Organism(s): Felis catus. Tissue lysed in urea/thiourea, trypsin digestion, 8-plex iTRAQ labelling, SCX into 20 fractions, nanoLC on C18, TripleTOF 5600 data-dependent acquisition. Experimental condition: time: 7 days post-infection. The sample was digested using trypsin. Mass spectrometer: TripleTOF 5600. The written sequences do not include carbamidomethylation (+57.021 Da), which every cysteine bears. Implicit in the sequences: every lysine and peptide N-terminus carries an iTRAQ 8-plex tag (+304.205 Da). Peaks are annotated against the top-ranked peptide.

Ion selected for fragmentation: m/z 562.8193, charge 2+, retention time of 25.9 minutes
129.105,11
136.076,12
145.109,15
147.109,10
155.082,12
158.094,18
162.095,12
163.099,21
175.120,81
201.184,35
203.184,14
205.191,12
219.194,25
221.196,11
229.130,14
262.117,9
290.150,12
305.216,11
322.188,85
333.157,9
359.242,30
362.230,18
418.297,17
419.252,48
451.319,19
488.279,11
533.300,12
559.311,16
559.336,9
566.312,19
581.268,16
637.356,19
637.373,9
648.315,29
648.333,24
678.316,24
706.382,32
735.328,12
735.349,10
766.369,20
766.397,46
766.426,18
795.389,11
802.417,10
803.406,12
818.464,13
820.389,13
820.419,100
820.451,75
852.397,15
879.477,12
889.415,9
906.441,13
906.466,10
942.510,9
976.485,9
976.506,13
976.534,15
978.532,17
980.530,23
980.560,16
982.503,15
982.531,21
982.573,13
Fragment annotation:
m/z 175.120: y1
m/z 488.279: y4
m/z 559.311: y5
m/z 706.382: y6
m/z 419.252: b1
m/z 637.356: b3
m/z 766.397: b4
m/z 879.477: b5
m/z 158.094: y1-NH3
m/z 229.130: y2-NH3
Leading candidate: NFAELAR
Confidence in the match: near certain
Modified residues: only the fixed ones
Chemical formula: C43[13C]7H81N14[15N]O14
Error: -4.6 ppm
Explained intensity: 22%
Cleavages seen: 6 of 6
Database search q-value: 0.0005
Protein match: Peptidyl-prolyl cis-trans isomerase (PPIL1, A0ABI7Z254)
Species: Felis catus
Order not shown by the fragments: none